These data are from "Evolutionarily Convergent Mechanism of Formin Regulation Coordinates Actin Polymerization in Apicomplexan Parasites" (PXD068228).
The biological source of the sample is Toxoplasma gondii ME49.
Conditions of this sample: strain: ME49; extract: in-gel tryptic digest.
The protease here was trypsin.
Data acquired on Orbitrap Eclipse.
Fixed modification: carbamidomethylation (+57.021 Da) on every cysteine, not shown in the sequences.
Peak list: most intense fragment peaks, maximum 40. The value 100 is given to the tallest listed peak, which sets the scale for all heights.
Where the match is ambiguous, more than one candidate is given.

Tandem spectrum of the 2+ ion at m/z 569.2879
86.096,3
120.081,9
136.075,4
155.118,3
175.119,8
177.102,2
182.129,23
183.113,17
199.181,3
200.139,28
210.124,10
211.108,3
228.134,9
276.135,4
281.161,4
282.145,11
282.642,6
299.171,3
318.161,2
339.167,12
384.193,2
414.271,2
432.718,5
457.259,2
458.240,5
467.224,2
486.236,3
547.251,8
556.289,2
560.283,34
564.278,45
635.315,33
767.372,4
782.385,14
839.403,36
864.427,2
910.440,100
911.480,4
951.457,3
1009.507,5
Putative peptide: QVAGFAPYER
Estimated confidence: confident
Mods: none | Monoisotopic mass: 1136.5615 Da | Intensity explained: 82% | Bonds covered: 8 of 9 | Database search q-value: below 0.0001 | Protein: 60S ribosomal protein L36 (RPL36, A0A125YHS3) | Order not shown by the fragments: Y8-E9
Peak annotations: 175.12 -> y1+; 467.22 -> y3+; 564.28 -> y4+; 635.32 -> y5+; 318.16 -> y5++; 782.39 -> y6+; 839.40 -> y7+; 910.44 -> y8+; 1009.51 -> y9+; 228.13 -> b2+; 299.17 -> b3+; 547.25 -> y4-NH3+; 210.12 -> b2-H2O+; 211.11 -> b2-NH3+; 281.16 -> b3-H2O+; 282.15 -> b3-NH3+; 339.17 -> b4-NH3+; 486.24 -> b5-NH3+; 556.29 -> b6-H2O+; 200.14 -> a2+; 560.28 -> p-H2O++; 276.14 -> internal AGF; 120.08 -> F immonium; 136.08 -> Y immonium